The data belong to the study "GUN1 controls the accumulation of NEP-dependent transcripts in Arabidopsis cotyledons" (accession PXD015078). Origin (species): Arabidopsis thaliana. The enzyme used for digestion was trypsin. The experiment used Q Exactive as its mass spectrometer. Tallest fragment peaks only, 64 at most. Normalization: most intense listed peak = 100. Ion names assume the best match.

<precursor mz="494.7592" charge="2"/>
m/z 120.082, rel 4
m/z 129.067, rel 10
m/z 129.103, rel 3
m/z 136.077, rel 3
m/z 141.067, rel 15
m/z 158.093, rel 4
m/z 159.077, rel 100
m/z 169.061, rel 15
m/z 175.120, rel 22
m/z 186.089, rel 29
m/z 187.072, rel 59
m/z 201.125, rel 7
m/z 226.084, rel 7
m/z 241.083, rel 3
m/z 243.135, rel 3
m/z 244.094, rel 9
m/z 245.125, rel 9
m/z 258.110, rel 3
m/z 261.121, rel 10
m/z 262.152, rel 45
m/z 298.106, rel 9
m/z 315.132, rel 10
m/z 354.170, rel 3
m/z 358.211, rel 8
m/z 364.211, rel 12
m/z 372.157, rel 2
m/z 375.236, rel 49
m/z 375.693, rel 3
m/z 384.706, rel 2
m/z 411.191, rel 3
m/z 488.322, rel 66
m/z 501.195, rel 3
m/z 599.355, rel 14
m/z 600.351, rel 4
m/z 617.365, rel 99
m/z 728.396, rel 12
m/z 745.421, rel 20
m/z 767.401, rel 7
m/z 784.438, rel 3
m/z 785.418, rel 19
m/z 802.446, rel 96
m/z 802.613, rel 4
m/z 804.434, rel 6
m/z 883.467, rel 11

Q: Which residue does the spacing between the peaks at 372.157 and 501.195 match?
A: The peaks are 129.038 apart, matching glutamate (E) with residue mass 129.043.

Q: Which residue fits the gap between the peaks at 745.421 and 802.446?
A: With a residue mass of 57.021, glycine (G) matches the gap of 57.025.

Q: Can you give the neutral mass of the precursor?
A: 987.504 Da; that is (m/z − 1.00728) times 2.

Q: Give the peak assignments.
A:
ion	m/z
y1 +R	175.120
y2 +S	262.152
y3 +L	375.236
y4 +L	488.322
y5 +E	617.365
y6 +Q	745.421
y7 +G	802.446
b2 +DA	187.072
b3 +G	244.094
b4 +Q	372.157
b5 +E	501.195
y1-NH3	158.093
y2-NH3	245.125
y3-NH3	358.211
y5-H2O	599.355
y6-NH3	728.396
y6-H2O²⁺	364.211
y7-H2O	784.438
y7-NH3	785.418
b2-H2O	169.061
b3-H2O	226.084
a2	159.077
internal AG	129.067
internal GQ	186.089
internal LS	201.125
internal EL	243.135
internal QE	258.110
internal GQE	315.132

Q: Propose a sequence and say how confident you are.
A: DAGQELLSR
Certainty: firm, 99%
Runners-up: none found